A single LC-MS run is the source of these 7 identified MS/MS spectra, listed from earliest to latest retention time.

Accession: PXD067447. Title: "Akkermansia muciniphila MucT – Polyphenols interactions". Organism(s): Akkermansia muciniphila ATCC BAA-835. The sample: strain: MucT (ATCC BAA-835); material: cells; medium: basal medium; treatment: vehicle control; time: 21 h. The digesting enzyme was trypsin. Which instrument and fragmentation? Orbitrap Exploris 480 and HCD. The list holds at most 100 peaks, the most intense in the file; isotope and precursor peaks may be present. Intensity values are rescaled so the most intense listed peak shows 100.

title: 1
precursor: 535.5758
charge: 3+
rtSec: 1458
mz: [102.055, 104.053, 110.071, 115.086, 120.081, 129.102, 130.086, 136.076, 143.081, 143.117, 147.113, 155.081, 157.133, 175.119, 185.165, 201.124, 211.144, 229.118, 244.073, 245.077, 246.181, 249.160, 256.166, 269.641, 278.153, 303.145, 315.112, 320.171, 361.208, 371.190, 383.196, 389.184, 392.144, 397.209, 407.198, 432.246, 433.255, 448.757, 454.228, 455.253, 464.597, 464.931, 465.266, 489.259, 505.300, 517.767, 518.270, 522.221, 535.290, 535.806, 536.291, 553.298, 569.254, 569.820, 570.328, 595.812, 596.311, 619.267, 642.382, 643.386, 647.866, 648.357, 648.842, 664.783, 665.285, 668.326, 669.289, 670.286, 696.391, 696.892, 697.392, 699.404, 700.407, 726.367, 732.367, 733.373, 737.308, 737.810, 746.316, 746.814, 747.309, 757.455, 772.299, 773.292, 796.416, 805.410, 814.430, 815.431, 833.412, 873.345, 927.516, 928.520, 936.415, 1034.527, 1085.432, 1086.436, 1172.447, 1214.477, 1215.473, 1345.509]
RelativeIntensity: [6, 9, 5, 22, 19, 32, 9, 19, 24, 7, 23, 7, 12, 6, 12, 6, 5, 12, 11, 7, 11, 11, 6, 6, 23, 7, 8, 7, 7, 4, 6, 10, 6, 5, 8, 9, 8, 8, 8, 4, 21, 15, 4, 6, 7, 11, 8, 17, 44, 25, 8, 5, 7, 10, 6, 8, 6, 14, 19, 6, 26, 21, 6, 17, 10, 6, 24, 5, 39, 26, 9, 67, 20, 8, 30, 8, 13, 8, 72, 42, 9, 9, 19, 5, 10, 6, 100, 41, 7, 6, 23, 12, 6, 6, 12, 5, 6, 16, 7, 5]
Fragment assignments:
147.113 y1 +K
278.153 y2 +M
407.198 y3 +E
522.221 y4 +D
669.289 y5 +F
772.299 y6 +C
873.345 y7 +T
1172.447 y10 +PSD
664.783 y11²⁺ +R
746.316 y12²⁺ +Y
433.255 b3 +IYR
732.367 b6 +PSD
833.412 b7 +T
936.415 b8 +C
129.102 y1-H2O
130.086 y1-NH3
389.184 y3-H2O
737.308 y12-H2O²⁺
249.160 a2
392.144 int FDE
102.055 Imm-E
104.053 Imm-M
120.081 Imm-F
136.076 Imm-Y
665.285 y11²⁺ iso1
733.373 b6 iso1
737.810 y12-H2O²⁺ iso1
746.814 y12²⁺ iso1
Peptide matches:
1) IYRPSDTCFDEMK - 99%
Molecular formula: C69H105N17O23S2; Theoretical neutral mass: 1603.7011 Da
Probable second peptide in the scan: AAIDGPLADVK, charge 2, m/z 535.30; its peaks: b2 143.081, y2 246.181, b3 256.166, y3 361.208, b4 371.190, y4 432.246, y6 642.382, y7 699.404, y8 814.430, y9 927.516

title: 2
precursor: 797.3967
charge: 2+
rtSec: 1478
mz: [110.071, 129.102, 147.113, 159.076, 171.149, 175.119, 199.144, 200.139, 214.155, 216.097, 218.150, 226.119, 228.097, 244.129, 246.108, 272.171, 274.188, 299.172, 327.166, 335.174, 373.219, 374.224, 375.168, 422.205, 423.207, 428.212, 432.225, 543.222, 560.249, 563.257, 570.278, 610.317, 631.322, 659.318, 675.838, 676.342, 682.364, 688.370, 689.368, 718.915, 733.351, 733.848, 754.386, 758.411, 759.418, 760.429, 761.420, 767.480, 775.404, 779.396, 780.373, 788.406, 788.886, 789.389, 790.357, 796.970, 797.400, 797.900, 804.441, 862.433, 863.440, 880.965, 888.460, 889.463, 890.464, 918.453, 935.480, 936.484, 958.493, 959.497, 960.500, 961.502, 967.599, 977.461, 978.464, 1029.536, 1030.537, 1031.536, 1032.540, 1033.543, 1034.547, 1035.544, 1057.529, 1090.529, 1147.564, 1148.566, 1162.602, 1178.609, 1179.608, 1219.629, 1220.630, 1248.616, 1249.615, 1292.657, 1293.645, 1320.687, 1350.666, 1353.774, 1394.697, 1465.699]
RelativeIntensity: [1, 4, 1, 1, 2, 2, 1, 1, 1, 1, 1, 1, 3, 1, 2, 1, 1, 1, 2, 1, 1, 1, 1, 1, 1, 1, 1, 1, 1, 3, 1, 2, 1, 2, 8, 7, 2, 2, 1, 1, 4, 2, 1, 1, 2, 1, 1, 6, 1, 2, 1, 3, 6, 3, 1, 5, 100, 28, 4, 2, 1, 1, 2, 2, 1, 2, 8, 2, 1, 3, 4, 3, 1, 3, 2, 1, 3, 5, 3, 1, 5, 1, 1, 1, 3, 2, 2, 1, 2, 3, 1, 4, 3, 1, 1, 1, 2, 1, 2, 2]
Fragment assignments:
175.119 y1 +R
563.257 y4 +MQE
804.441 y6 +KL
935.480 y7 +M
1034.547 y8 +V
1162.602 y9 +Q
1219.629 y10 +G
610.317 y10²⁺
1350.666 y11 +M
675.838 y11²⁺
1465.699 y12 +D
733.351 y12²⁺
244.129 b2 +KD
375.168 b3 +M
560.249 b5 +GQ
659.318 b6 +V
790.357 b7 +M
918.453 b8 +K
1031.536 b9 +L
226.119 b2-H2O
543.222 b5-NH3
631.322 a6
788.886 parent-NH3²⁺
797.400 parent²⁺
676.342 y11²⁺ iso1
733.848 y12²⁺ iso1
789.389 parent-NH3²⁺ iso1
797.900 parent²⁺ iso1
936.484 y7 iso1
1032.540 b9 iso1
1033.543 b9 iso2
1035.544 y8 iso1
1220.630 y10 iso1
Peptide matches:
1) KDMGQVMKLMQER - 99%
Molecular formula: C65H116N20O20S3; Theoretical neutral mass: 1592.7837 Da

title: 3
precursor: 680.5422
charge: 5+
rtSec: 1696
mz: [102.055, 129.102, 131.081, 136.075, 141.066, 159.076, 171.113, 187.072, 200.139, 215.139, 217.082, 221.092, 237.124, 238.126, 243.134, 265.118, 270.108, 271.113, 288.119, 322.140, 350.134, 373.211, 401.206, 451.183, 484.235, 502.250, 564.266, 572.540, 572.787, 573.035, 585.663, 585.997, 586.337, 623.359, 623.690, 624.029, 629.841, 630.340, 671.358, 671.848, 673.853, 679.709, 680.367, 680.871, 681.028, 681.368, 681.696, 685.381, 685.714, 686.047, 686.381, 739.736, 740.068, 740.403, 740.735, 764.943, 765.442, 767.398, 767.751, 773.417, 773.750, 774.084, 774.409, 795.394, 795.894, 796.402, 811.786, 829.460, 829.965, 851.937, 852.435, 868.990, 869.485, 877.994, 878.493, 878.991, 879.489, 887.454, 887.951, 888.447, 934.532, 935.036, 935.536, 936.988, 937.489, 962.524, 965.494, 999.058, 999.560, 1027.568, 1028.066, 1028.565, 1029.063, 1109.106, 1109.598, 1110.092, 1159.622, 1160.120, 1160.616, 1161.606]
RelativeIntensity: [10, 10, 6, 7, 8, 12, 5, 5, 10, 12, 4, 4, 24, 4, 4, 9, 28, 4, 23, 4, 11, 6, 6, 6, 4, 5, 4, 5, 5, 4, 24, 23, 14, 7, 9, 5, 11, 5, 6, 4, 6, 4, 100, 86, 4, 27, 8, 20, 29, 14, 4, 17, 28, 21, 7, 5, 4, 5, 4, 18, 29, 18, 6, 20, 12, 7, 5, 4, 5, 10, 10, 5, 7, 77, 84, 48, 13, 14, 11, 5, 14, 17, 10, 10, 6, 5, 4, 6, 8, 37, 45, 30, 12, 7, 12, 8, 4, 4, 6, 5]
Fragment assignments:
673.853 y11²⁺
795.394 y14²⁺ +GAD
851.937 y15²⁺ +I
887.454 y16²⁺ +A
936.988 y17²⁺ +V
200.139 a2
102.055 Imm-E
795.894 y14²⁺ iso1
796.402 y14²⁺ iso2
852.435 y15²⁺ iso1
887.951 y16²⁺ iso1
888.447 y16²⁺ iso2
937.489 y17²⁺ iso1
Peptide matches:
1) NLQGIRNMGGAPDAMVAIGADHEDIAIREAHR - 90%
Molecular formula: C141H232N48O46S2; Theoretical neutral mass: 3397.6732 Da

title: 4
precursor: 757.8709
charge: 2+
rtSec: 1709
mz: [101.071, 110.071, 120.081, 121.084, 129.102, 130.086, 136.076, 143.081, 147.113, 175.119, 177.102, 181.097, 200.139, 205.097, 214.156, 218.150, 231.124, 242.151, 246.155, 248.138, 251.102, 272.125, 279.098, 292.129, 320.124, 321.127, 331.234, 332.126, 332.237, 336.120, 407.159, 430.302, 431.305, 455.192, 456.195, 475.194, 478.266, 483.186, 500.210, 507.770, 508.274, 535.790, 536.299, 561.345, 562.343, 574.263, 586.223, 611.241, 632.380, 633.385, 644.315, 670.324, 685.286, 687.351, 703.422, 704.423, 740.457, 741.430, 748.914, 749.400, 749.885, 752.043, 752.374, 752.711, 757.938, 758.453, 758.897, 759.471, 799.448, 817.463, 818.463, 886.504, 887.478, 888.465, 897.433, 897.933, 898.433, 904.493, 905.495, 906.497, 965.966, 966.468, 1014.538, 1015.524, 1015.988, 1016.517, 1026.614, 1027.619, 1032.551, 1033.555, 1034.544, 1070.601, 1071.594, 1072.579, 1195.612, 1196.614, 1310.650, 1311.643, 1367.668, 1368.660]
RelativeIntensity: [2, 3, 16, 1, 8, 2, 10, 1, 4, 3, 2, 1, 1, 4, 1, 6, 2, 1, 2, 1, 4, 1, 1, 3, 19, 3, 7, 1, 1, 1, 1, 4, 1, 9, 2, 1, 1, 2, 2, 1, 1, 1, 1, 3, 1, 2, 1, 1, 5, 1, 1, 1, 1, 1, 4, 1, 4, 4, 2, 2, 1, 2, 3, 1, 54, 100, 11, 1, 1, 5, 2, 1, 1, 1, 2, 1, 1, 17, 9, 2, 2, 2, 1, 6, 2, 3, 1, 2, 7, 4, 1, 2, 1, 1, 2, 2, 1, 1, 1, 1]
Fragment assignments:
147.113 y1 +K
218.150 y2 +A
331.234 y3 +L
430.302 y4 +V
561.345 y5 +M
632.380 y6 +A
703.422 y7 +A
817.463 y8 +N
904.493 y9 +S
1032.551 y10 +Q
1195.612 y11 +Y
1310.650 y12 +D
1367.668 y13 +G
205.097 b2 +FG
320.124 b3 +D
483.186 b4 +Y
611.241 b5 +Q
129.102 y1-H2O
130.086 y1-NH3
200.139 y2-H2O
1014.538 y10-H2O
1015.524 y10-NH3
507.770 y10-H2O²⁺
177.102 a2
292.129 a3
455.192 a4
143.081 int AA
251.102 int DY-CO
279.098 int DY
336.120 int GDY
407.159 int DYQ
101.071 Imm-Q
120.081 Imm-F
136.076 Imm-Y
121.084 Imm-F iso1
321.127 b3 iso1
332.237 y3 iso1
431.305 y4 iso1
456.195 a4 iso1
508.274 y10-H2O²⁺ iso1
562.343 y5 iso1
633.385 y6 iso1
704.423 y7 iso1
818.463 y8 iso1
905.495 y9 iso1
906.497 y9 iso2
1033.555 y10 iso1
1196.614 y11 iso1
1311.643 y12 iso1
1368.660 y13 iso1
Peptide matches:
1) FGDYQSNAAMVLAK - 99%
Molecular formula: C67H103N17O21S; Theoretical neutral mass: 1513.7235 Da

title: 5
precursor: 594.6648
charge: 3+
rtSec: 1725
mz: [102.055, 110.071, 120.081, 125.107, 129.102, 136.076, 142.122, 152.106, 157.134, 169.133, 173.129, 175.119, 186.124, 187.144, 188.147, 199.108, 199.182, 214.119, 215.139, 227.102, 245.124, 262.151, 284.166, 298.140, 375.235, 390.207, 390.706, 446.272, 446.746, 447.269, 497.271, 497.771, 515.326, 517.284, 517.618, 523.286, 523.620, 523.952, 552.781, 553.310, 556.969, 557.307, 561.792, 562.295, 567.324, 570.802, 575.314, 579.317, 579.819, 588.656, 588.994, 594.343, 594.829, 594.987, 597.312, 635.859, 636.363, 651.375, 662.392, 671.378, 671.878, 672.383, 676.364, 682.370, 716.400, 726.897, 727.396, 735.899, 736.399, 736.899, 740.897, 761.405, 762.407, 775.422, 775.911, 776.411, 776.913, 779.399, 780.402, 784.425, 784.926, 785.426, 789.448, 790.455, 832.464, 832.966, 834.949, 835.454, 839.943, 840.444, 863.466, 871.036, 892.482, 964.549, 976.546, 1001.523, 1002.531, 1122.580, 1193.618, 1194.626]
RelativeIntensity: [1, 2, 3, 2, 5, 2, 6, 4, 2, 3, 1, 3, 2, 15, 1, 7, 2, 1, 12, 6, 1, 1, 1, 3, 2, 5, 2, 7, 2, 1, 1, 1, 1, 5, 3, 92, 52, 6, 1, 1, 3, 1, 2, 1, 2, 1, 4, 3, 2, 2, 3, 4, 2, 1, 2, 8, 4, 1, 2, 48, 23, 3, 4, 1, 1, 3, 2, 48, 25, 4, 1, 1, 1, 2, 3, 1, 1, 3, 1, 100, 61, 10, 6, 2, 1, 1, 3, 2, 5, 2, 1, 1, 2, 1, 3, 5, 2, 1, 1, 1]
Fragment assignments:
175.119 y1 +R
262.151 y2 +S
375.235 y3 +I
446.272 y4 +A
575.314 y5 +E
676.364 y6 +T
789.448 y7 +I
1001.523 y9 +PD
579.317 y10²⁺ +R
635.859 y11²⁺ +I
671.378 y12²⁺ +A
735.899 y13²⁺ +E
784.425 y14²⁺ +P
523.286 y14³⁺
834.949 y15²⁺ +T
556.969 y15³⁺
215.139 b2 +LT
497.271 b9²⁺
245.124 y2-NH3
570.802 y10-NH3²⁺
726.897 y13-H2O²⁺
775.422 y14-H2O²⁺
775.911 y14-NH3²⁺
187.144 a2
588.656 parent-H2O³⁺
199.108 int TP
227.102 int PE
298.140 int PEA
567.324 int PEAIR
102.055 Imm-E
188.147 a2 iso1
497.771 b9²⁺ iso1
523.620 y14³⁺ iso1
523.952 y14³⁺ iso2
557.307 y15³⁺ iso1
579.819 y10²⁺ iso1
588.994 parent-H2O³⁺ iso1
636.363 y11²⁺ iso1
671.878 y12²⁺ iso1
672.383 y12²⁺ iso2
727.396 y13-H2O²⁺ iso1
736.399 y13²⁺ iso1
736.899 y13²⁺ iso2
776.411 y14-NH3²⁺ iso1
776.913 y14-NH3²⁺ iso2
784.926 y14²⁺ iso1
785.426 y14²⁺ iso2
790.455 y7 iso1
835.454 y15²⁺ iso1
1002.531 y9 iso1
Peptide matches:
1) LTPEAIRPDITEAISR - 99%
Molecular formula: C77H132N22O26; Theoretical neutral mass: 1780.9683 Da

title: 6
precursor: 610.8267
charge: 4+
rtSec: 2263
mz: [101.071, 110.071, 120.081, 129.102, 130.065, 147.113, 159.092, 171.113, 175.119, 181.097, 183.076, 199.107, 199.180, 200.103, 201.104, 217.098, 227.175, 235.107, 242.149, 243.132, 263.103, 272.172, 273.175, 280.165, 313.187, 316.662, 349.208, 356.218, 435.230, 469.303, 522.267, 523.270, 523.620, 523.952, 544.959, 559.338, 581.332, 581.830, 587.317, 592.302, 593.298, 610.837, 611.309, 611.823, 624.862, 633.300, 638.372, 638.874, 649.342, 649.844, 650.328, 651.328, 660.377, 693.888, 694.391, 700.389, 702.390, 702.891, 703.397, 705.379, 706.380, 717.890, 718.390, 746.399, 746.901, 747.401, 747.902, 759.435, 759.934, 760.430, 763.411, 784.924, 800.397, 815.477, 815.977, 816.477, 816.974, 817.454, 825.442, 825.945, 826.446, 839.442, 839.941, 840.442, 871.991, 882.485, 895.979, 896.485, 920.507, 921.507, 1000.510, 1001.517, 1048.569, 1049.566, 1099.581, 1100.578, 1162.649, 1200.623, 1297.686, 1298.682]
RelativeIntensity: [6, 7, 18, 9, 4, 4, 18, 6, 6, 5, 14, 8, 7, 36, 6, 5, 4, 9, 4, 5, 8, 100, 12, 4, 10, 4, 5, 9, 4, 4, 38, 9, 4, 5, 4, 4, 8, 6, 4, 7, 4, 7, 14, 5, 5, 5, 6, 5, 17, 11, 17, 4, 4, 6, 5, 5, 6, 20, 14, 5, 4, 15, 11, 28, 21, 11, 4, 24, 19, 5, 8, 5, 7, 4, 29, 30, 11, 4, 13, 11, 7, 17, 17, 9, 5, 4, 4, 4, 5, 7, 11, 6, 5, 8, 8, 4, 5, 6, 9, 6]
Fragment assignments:
175.119 y1 +R
522.267 y4 +PYS
650.328 y5 +Q
763.411 y6 +L
559.338 b10²⁺
624.862 b11²⁺ +M
660.377 b12²⁺ +A
717.890 b13²⁺ +D
746.399 b14²⁺ +G
839.442 b15²⁺ +W
895.979 b16²⁺ +L
633.300 y5-NH3
316.662 y5-H2O²⁺
101.071 Imm-Q
159.092 Imm-W
523.270 y4 iso1
651.328 y5 iso1
718.390 b13²⁺ iso1
746.901 b14²⁺ iso1
747.401 b14²⁺ iso2
747.902 b14²⁺ iso3
839.941 b15²⁺ iso1
840.442 b15²⁺ iso2
896.485 b16²⁺ iso1
Peptide matches:
1) MRRPPIPGLVMADGWLQPYSR - 99%
Molecular formula: C110H174N32O27S2; Theoretical neutral mass: 2439.2668 Da
Probable second peptide in the scan: AQLIELIQSKLGADTTK, charge 3, m/z 610.35; its peaks: y1 147.113, b2 200.103, b3 313.187, y3 349.208, y7 705.379, y9 920.507, y10 1048.569

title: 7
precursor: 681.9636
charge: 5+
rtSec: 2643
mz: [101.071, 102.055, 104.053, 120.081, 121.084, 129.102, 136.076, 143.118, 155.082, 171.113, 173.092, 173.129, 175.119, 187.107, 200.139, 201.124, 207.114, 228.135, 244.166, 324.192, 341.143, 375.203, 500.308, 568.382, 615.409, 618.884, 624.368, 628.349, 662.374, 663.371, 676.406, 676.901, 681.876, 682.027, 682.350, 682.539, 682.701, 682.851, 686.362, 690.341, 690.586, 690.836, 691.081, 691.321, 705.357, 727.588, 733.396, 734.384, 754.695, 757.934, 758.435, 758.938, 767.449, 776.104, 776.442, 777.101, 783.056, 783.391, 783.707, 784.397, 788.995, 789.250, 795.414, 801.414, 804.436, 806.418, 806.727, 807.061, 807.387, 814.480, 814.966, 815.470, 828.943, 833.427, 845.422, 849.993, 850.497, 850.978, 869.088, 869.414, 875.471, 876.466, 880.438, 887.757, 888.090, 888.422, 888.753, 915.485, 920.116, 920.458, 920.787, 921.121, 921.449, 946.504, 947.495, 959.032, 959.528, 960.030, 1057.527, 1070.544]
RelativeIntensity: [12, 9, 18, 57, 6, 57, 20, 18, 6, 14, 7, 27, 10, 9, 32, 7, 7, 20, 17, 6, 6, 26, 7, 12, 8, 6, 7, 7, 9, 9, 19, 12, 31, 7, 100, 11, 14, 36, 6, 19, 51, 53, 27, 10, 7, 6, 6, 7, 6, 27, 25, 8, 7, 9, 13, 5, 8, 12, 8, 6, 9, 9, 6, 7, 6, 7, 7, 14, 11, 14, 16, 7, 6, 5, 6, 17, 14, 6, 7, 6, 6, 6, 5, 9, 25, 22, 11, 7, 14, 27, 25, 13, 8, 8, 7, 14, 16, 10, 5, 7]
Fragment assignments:
244.166 y2 +PK
568.382 y5 +PVK
618.884 y12²⁺
676.406 y13²⁺ +D
757.934 y14²⁺ +Y
814.480 y15²⁺ +L
849.993 y16²⁺ +A
959.032 y18²⁺ +SM
228.135 b2 +NL
375.203 b3 +F
129.102 y1-H2O
200.139 a2
102.055 Imm-E
104.053 Imm-M
120.081 Imm-F
136.076 Imm-Y
121.084 Imm-F iso1
676.901 y13²⁺ iso1
758.435 y14²⁺ iso1
758.938 y14²⁺ iso2
850.497 y16²⁺ iso1
959.528 y18²⁺ iso1
960.030 y18²⁺ iso2
Peptide matches:
1) NLFPATEKLDGCTVSMALYDAAGKLVEPVKPK - 90%
Molecular formula: C153H249N37O46S2; Theoretical neutral mass: 3404.7724 Da